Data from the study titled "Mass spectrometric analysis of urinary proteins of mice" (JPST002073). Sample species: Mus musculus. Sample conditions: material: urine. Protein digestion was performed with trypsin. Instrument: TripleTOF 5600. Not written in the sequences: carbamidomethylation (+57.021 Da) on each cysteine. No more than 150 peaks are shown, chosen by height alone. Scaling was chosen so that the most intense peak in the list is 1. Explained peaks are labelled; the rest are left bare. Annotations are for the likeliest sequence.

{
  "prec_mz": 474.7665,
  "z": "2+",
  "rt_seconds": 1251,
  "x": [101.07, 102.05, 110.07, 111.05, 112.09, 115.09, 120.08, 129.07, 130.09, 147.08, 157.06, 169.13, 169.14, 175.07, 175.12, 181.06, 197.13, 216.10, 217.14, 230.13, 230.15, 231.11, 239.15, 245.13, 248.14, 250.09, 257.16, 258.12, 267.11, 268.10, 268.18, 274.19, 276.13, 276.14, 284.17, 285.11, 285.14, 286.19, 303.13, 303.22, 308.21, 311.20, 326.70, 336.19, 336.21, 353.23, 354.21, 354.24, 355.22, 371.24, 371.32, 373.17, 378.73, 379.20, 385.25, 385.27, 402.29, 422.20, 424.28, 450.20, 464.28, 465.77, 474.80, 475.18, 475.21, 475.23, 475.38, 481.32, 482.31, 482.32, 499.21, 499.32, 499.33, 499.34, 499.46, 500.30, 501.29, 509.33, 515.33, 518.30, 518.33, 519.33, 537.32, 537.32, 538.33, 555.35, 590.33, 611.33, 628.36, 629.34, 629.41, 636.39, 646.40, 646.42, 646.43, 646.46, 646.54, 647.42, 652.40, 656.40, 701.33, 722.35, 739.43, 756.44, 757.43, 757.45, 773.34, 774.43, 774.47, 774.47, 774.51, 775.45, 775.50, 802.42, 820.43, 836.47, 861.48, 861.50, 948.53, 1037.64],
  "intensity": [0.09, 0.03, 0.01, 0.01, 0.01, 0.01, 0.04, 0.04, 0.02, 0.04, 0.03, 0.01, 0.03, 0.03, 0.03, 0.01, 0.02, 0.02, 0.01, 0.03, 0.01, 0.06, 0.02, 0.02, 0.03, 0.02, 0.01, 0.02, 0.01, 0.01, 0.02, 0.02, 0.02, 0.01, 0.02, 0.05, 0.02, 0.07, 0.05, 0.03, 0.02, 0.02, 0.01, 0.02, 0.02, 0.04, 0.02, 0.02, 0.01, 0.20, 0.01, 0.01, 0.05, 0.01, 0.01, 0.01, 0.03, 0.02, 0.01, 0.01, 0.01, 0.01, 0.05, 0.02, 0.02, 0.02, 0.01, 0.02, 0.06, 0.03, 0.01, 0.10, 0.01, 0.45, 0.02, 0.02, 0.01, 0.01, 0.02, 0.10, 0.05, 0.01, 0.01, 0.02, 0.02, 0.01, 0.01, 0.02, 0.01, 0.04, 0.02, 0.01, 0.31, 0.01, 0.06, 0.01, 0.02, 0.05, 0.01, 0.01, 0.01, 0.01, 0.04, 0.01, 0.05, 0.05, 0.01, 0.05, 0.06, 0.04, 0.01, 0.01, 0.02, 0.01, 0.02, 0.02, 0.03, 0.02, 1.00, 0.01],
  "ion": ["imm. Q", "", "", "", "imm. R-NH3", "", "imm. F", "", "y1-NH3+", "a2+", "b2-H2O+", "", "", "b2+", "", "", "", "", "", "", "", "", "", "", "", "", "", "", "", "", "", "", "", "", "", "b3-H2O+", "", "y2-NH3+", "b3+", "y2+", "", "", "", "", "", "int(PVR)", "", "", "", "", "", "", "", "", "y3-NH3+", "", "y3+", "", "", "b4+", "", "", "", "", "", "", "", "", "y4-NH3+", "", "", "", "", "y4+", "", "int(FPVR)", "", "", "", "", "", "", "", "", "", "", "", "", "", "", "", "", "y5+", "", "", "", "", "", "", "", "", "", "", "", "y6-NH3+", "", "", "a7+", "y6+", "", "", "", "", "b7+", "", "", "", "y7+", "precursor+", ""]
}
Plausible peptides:
* SSQFPVRK [99%]
Mods: none; Chemical formula: C42H69N13O12; Explained intensity: 54%; Organism: Mus musculus; Precursor neutral mass: 947.518 Da; Residues the ladder does not order: none